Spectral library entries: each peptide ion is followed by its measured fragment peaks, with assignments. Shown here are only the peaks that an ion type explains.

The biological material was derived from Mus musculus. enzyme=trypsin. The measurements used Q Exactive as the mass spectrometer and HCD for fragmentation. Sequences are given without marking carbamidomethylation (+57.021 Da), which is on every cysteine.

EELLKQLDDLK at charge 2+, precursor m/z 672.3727
101.071=66 immonium Q
102.055=183 a1
129.102=962 y1-H2O
130.086=412 y1-NH3
147.113=890 y1
199.181=161 internal LL-CO
215.139=164 internal EL-CO
227.176=73 internal LL
231.097=251 a2
241.082=201 b2-H2O
242.186=207 y2-H2O
243.134=145 internal EL
259.092=766 b2
260.197=1000 y2
298.177=85 b5-H2O²⁺
354.166=249 b3-H2O
372.177=462 b3
375.224=239 y3
430.247=98 y7²⁺
485.265=107 b4
486.791=71 y8²⁺
490.249=147 y4
543.333=164 y9²⁺
603.336=203 y5
607.853=72 y10²⁺
663.369=536 prec-H2O²⁺
713.383=215 y6-H2O
723.402=90 b6-H2O
731.395=321 y6
741.410=74 b6
859.489=569 y7
972.571=296 y8
1066.534=97 b9-H2O
1084.552=194 b9
Probability: 0.99

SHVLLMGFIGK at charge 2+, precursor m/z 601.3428
84.081=129 immonium K-NH3
86.097=413 immonium L/I
110.072=80 immonium H
120.081=159 immonium F
129.102=139 y1-H2O
130.086=55 y1-NH3
147.113=136 y1
186.124=58 y2-H2O
197.104=102 a2
199.181=50 internal LL-CO
204.135=232 y2
207.088=34 b2-H2O
213.160=46 internal VL
225.098=1000 b2
227.176=50 internal LL
306.157=39 b3-H2O
317.219=103 y3
324.167=398 b3
326.245=39 internal VLL
437.250=101 b4
449.221=29 internal LMGF
521.310=85 y5
550.332=54 b5
557.825=60 y10²⁺
652.352=113 y6
738.393=57 b7
765.433=94 y7
878.518=224 y8
977.584=193 y9
Probability: 0.99

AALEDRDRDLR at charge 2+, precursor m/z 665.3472
112.087=24 immonium R-NH3
115.087=35 a2
157.109=64 y1-H2O
175.119=114 y1
272.134=16 internal DR
288.203=579 y2
386.204=30 y3-NH3
403.231=67 y3
406.729=63 y6-H2O²⁺
407.224=35 y6-NH3²⁺
415.734=114 y6²⁺
455.728=26 b8-NH3²⁺
464.241=42 b8²⁺
473.248=43 y7²⁺
521.752=34 b9²⁺
559.333=73 y4
569.291=26 b10-H2O²⁺
578.294=122 b10²⁺
656.343=1000 b6
753.354=23 b7-H2O
771.364=94 b7
927.465=24 b8
1024.481=50 b9-H2O
1025.469=59 b9-NH3
1042.494=63 b9
1138.552=15 b10-NH3
Probability: 0.99

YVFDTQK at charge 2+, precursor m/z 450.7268
72.081=238 immonium V
74.061=36 immonium T
84.045=77 immonium Q-NH3
84.081=87 immonium K-NH3
88.040=15 immonium D
101.071=81 immonium Q
120.081=134 immonium F
129.102=120 y1-H2O
130.086=50 y1-NH3
136.076=1000 immonium Y
147.113=91 y1
230.113=60 internal TQ
235.106=16 internal FD-CO
235.144=661 a2
257.160=33 y2-H2O
258.144=64 y2-NH3
263.103=48 internal FD
263.139=84 b2
275.171=38 y2
346.139=20 internal FDT-H2O
364.150=26 internal FDT
376.219=114 y3
491.245=58 y4
620.302=28 y5-H2O
638.314=302 y5
737.383=53 y6
Probability: 0.99

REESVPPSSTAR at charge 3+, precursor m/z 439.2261
102.056=43 immonium E
112.088=39 immonium R-NH3
157.097=25 internal PS-CO
157.109=30 y1-H2O
158.093=28 y1-NH3
169.134=22 internal VP-CO
175.120=143 y1
185.092=29 internal PS
195.114=47 internal PP
197.130=20 internal VP
229.133=26 y2-NH3
246.158=23 y2
286.152=23 b2
309.665=354 y6²⁺
347.205=26 y3
349.187=113 y7-H2O²⁺
358.192=921 y7²⁺
387.196=20 a3
415.195=100 b3
434.238=92 y4
474.233=83 a4
484.218=152 b4-H2O
502.228=551 b4
504.239=24 y5-NH3
521.270=282 y5
573.302=837 a5
583.288=47 b5-H2O
600.312=126 y6-H2O
601.297=899 b5
618.323=1000 y6
697.365=38 y7-H2O
715.377=212 y7
Probability: 0.99

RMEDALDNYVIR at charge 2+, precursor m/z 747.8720
112.087=57 immonium R-NH3
136.076=331 immonium Y
157.108=123 y1-H2O
158.092=73 y1-NH3
175.119=652 y1
185.165=43 internal VI-CO
213.160=53 internal VI
271.176=184 y2-NH3
288.203=56 y2
417.191=115 b3
515.190=119 b4-NH3
532.218=777 b4
554.740=95 b9²⁺
603.253=54 b5
664.377=778 y5
716.344=78 b6
738.865=81 prec-H2O²⁺
739.358=1000 prec-NH3²⁺
814.337=72 b7-NH3
831.365=626 b7
892.487=61 y7
963.524=539 y8
1078.553=118 y9
1108.474=121 b9
1338.645=124 y11
Probability: 0.99